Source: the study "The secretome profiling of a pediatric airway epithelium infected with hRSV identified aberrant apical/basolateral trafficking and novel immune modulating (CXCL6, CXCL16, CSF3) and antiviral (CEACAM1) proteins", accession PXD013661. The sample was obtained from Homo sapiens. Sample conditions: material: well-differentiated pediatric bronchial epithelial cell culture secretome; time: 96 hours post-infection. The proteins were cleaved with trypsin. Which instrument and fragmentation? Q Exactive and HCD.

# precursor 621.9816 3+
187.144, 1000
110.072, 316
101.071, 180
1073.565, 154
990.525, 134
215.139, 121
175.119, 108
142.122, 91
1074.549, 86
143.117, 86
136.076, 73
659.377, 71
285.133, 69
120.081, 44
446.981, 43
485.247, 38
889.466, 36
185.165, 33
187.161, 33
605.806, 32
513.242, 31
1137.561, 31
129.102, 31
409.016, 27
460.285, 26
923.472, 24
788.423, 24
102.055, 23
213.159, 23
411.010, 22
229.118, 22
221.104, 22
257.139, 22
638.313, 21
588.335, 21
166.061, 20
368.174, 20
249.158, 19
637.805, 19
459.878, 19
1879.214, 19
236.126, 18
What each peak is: 175.119 (y1); 460.285 (y4); 588.335 (y5); 659.377 (y6); 788.423 (y7); 889.466 (y8); 990.525 (y9); 1137.561 (y10); 637.805 (y11++); 215.139 (b2); 605.806 (y11-CH4SO++); 187.144 (a2); 185.165 (int IV-CO); 213.159 (int IV); 229.118 (int VE); 257.139 (int FH-CO); 285.133 (int FH); 513.242 (int VEFH); 101.071 (Imm-Q); 102.055 (Imm-E); 110.072 (Imm-H); 120.081 (Imm-F)
Likeliest peptide: TIVEFHM(+15.99)TTEAQATIR - 99%
Mods: oxidation on M7
Theoretical neutral mass: 1862.9196 Da
Matched intensity: 73%
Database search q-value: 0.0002
From protein: BPI fold-containing family B member 1 (BPIFB1, Q8TDL5)
Residues: 127-142
Taxon: Homo sapiens
Neutral mass: 1862.923 Da
Residues the ladder does not order: T1-I2, V3-F5, A13-I15